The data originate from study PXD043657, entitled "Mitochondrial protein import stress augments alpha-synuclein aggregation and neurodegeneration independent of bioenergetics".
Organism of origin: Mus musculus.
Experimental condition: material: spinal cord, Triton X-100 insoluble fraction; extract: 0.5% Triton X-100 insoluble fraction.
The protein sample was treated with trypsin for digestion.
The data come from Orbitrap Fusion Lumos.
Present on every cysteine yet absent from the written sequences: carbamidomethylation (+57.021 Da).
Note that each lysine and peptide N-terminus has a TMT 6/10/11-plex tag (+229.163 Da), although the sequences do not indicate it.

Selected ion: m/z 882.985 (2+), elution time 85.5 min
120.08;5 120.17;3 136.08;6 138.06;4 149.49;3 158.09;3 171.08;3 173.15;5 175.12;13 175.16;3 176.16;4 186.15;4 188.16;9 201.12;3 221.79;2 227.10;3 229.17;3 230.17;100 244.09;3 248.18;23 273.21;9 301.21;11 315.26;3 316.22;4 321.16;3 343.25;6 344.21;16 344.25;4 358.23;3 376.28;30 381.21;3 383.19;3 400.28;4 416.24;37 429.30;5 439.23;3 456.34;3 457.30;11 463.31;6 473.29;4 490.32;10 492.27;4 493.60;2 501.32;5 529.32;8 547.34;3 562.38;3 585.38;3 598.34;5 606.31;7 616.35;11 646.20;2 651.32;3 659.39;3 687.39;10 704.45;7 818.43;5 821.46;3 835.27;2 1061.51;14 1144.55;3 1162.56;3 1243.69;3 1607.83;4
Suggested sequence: ADISAMQDTINK, probability 0.99
Modified residues: only the fixed ones
Share of listed intensity explained: 56%
Bonds covered: 10 of 11
Source protein: Neurofilament light polypeptide (Nefl, P08551)
Residues: 343-354
Peptide ends: one end was not made by the enzyme
Residues the ladder does not order: Q7-D8
Ion assignments: 376.28 is y1, 490.32 is y2, 704.45 is y4, 301.21 is b1, 416.24 is b2, 529.32 is b3, 616.35 is b4, 687.39 is b5, 818.43 is b6, 1061.51 is b8, 1162.56 is b9, 473.29 is y2-NH3, 598.34 is b4-H2O, 1144.55 is b9-H2O, 273.21 is a1, 501.32 is a3, 659.39 is a5, 230.17 is cleaved tag